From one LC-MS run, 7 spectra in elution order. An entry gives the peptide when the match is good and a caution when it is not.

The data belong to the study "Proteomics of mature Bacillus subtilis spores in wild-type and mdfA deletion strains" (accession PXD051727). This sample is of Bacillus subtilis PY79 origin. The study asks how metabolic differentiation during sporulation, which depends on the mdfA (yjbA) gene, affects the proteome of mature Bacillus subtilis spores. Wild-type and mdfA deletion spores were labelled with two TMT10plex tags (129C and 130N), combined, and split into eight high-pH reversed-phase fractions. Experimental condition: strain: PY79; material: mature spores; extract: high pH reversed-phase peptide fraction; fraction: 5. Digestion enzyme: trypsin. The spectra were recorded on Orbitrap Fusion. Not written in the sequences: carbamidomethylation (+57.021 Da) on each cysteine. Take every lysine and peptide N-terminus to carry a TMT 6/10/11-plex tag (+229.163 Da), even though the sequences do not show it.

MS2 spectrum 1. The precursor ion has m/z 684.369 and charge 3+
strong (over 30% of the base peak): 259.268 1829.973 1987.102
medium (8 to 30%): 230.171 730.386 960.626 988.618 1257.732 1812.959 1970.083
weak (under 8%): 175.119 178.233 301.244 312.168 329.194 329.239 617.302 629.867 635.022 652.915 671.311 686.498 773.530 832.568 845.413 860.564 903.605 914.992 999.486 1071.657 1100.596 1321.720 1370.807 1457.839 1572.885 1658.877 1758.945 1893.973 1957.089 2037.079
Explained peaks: y1 +R (175.119); y3 +PG (329.194); y6 +SNS (617.302); y7 +L (730.386); y8 +D (845.413); b1 +V (329.239); b2 +K (686.498); b3 +S (773.530); b4 +S (860.564); b5 +Q (988.618); b8 +M[Oxidation]AD (1321.720); y3-NH3 (312.168); y10-CH4SO (999.486); y14-CH4SO (1658.877); b6-CH4SO (1071.657); b9-CH4SO (1370.807); b10-CH4SO (1457.839); a1 (301.244); a4 (832.568); a5 (960.626); whole tag (230.171)
Possible identities: {"VKSSQM[Oxidation]ADLSNSPGR": "secure"}

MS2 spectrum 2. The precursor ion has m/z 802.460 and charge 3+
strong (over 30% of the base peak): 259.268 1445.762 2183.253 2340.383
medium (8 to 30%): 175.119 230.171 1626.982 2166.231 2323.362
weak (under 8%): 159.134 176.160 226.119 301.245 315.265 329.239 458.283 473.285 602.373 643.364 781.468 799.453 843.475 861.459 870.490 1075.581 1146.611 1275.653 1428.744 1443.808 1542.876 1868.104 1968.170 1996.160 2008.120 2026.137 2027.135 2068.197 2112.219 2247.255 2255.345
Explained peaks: y1 +R (175.119); y4 +QAV (473.285); y7 +QIE (843.475); y10 +NKE (1443.808); y11 +V (1542.876); b8-CH4SO (1626.982); b12-CH4SO (2068.197); whole tag (230.171)
Possible identities: {"M[Oxidation]KEVNKEQIEQAVR": "probable"}

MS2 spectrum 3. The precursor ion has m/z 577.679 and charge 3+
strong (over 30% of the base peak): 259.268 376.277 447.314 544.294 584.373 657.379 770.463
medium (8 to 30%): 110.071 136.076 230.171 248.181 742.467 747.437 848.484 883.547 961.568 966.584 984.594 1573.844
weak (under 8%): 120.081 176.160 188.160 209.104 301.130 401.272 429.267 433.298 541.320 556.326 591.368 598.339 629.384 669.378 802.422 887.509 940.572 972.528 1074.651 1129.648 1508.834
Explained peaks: y1 +K (376.277); y2 +A (447.314); y3 +H (584.373); y4 +Y (747.437); y5 +T (848.484); y6 +I (961.568); y7 +I (1074.651); b3 +AGA (429.267); b4 +D (544.294); b5 +L (657.379); b6 +I (770.463); b7 +I (883.547); b8 +T (984.594); b8-H2O (966.584); b9-H2O (1129.648); b11-H2O^2 (669.378); a3 (401.272); a5 (629.384); a6 (742.467); int HA (209.104); int YH (301.130); imm H (110.071); imm Y (136.076); whole tag (230.171)
Possible identities: {"AGADLIITYHAK": "secure"}

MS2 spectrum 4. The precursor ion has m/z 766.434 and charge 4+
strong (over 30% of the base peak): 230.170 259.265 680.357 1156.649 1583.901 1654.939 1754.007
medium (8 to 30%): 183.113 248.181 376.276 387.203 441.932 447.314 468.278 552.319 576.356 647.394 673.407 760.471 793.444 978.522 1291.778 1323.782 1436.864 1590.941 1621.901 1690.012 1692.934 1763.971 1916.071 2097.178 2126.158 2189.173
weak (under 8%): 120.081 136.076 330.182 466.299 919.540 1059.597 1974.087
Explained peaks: y1 +K (376.276); y2 +A (447.314); y3 +E (576.356); y4 +A (647.394); y5 +L (760.471); b2 +HV (466.299); b8 (1323.782); b8^3 (441.932); b9 +L (1436.864); b10 +M[Oxidation] (1583.901); b11 +A (1654.939); b11^3 (552.319); b12 +V (1754.007); b14 +YG (1974.087); b11-CH4SO (1590.941); b12-CH4SO (1690.012); b16-CH4SO (2126.158); imm Y (136.076); whole tag (230.170)
Possible identities: {"HVVTANKDLM[Oxidation]AVYGSELLAEAK": "secure"}

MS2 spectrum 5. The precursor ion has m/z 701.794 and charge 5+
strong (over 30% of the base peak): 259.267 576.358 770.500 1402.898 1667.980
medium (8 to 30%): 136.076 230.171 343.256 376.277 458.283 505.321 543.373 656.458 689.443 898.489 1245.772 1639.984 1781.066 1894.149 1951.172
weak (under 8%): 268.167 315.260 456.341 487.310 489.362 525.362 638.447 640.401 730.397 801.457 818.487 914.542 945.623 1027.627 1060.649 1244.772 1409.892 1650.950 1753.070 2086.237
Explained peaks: y1 +K (376.277); y2 +E (505.321); y3 +A (576.358); y4 +L (689.443); y5 +E (818.487); b1 +I (343.256); b2 +I (456.341); b3 +S (543.373); b4 +I (656.458); b5 +N (770.500); b9 (1409.892); b11 +EE (1667.980); b12 +I (1781.066); b13 +I (1894.149); b14 +G (1951.172); y2-H2O (487.310); y5-NH3 (801.457); b3-H2O (525.362); b4-H2O (638.447); b11-NH3 (1650.950); a1 (315.260); a11 (1639.984); a12 (1753.070); int PANK (640.401); int NKEE (730.397); int PANKEE (898.489); imm Y (136.076); whole tag (230.171)
Possible identities: {"IISINPANKEEIIGYASTADQELAEK": "secure"}
Looks chimeric with: IDLTELLK, charge 2, m/z 701.95; its peaks: b2 (458.283); y2 (489.362); b6 (914.542); y6 (945.623); b7 (1027.627); y7 (1060.649)

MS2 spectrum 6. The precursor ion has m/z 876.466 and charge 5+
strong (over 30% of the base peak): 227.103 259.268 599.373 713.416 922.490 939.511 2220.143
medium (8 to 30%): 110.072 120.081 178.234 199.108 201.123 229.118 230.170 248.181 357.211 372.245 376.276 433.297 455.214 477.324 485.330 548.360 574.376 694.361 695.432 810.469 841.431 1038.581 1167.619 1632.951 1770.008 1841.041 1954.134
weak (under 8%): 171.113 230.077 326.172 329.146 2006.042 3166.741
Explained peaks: y1 +K (376.276); y2 +T (477.324); y3 +A (548.360); y4 +F (695.432); b4 (694.361); b5 +F (841.431); b13 (2006.042); b15 +VD (2220.143); imm F (120.081); whole tag (230.170)
Possible identities: {"ATYEFFNNEGFVKVDPPILTGSAPEGTTELFATK": "uncertain"}

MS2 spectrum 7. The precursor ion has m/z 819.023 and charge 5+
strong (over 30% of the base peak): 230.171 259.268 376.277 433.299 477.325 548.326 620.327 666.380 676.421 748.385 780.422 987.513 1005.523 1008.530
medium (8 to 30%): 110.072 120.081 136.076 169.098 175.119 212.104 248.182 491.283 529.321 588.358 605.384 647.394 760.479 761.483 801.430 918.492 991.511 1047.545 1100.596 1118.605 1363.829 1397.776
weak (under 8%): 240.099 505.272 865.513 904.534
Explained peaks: y1 +K (376.277); y2 +T (477.325); y3 +Q (605.384); y4 +A (676.421); y6 +DI (904.534); b2 +NF (491.283); b3 +E (620.327); b4 +Q (748.385); b6 +AV (918.492); b7 +S (1005.523); b8 +I (1118.605); y3-NH3 (588.358); b7-H2O (987.513); b8-H2O (1100.596); imm F (120.081); whole tag (230.171)
Possible identities: {"NFEQAVSIIAEQFQAM[Oxidation]KNGDFSEQDIAQTK": "probable"}